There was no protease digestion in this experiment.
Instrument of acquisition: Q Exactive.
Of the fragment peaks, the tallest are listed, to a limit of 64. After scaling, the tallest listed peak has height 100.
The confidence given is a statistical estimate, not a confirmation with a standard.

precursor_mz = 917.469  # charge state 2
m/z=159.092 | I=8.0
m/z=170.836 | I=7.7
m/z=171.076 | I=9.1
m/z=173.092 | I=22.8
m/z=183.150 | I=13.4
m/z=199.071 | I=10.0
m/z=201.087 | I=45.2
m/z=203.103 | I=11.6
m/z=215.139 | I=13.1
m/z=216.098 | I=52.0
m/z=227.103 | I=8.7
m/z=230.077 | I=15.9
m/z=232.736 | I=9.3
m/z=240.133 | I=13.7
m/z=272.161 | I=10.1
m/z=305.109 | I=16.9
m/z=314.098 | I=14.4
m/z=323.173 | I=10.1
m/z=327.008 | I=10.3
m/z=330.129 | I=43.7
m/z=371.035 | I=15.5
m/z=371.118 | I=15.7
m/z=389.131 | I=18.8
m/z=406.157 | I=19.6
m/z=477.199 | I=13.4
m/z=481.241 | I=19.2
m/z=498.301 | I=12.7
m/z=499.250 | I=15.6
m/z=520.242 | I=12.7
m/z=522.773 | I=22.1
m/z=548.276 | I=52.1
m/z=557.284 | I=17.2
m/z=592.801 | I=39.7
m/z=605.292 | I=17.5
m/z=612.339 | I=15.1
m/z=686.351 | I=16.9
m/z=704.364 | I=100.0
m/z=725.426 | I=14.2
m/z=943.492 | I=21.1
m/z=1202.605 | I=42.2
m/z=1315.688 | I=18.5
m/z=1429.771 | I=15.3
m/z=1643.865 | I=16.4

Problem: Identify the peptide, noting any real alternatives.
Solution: {"AEEFKVPAATSAIITNDG": "99%"}

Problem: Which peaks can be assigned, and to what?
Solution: 305.109 (y3), 406.157 (y4), 201.087 (b2), 330.129 (b3), 477.199 (b4), 605.292 (b5), 704.364 (b6), 943.492 (b9), 522.773 (b10^2), 1202.605 (b12), 1315.688 (b13), 1643.865 (b16), 389.131 (y4-17), 686.351 (b6-18), 557.284 (b11-18^2), 592.801 (b12-18^2), 173.092 (a2), 215.139 (IT internal), 216.098 (TN internal), 230.077 (ND internal), 240.133 (PAA internal), 272.161 (SAI internal), 499.250 (PAATSA internal)

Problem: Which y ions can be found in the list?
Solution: y3 and y4.